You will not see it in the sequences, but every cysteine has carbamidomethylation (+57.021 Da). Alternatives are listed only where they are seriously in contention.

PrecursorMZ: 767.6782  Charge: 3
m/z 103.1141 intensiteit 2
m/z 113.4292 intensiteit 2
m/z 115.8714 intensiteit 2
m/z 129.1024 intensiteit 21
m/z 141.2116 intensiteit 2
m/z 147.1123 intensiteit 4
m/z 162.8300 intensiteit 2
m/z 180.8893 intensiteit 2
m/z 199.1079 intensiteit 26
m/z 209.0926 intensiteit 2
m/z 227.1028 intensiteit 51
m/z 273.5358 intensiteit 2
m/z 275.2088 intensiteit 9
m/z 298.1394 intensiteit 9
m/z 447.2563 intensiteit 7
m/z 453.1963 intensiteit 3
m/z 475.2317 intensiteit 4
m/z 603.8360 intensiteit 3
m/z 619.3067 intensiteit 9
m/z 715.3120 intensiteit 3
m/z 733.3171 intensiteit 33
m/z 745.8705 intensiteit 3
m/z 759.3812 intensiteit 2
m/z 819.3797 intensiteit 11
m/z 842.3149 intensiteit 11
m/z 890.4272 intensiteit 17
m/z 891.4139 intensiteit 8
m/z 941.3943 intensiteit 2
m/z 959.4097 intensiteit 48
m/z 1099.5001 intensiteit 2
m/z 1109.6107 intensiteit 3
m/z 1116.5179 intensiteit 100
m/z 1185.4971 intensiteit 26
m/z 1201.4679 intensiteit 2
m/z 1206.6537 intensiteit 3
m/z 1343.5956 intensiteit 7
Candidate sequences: {"KSCVEEPEPEPEAAEGDGDKK": "very strong"}
PTMs: only the fixed ones
Molecular formula: C94H149N25O40S
Calculated monoisotopic mass: 2300.0114 Da
Intensity explained: 88%
Cleavages seen: 10 of 20
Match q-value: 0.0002
From protein: Hepatoma-derived growth factor (HDGF, P51858)
Residues: 106-126
Species: Homo sapiens
Residues whose order the peaks leave open: K1-V4, P7-E8, P9-E10, P11-E12, A14-E15, G16-D17, G18-D19
Annotation:
147.1123  y1
275.2088  y2
447.2563  y4
619.3067  y6
819.3797  y8
890.4272  y9
1116.5179  y11
475.2317  b4
733.3171  b6
959.4097  b8
1185.4971  b10
129.1024  y1-H2O
1099.5001  y11-NH3
199.1079  b2-NH3
715.3120  b6-H2O
941.3943  b8-H2O
209.0926  int(EP-H2O)
227.1028  int(EP)
298.1394  int(PEA)
453.1963  int(EPEP)

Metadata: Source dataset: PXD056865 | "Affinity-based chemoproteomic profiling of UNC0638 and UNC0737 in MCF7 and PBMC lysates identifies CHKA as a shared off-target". Sample organism: Homo sapiens. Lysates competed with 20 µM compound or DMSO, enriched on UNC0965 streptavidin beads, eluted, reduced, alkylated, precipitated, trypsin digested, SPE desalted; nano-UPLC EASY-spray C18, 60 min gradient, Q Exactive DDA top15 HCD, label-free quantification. Conditions of this sample: strain: MCF7; material: whole cell lysate; extract: affinity pull-down on immobilised UNC0965 (biotinylated UNC0638). Peptides were produced with trypsin as the protease. For these measurements the instrument was Q Exactive. The software merged each recognised isotope cluster into one peak at charge 1.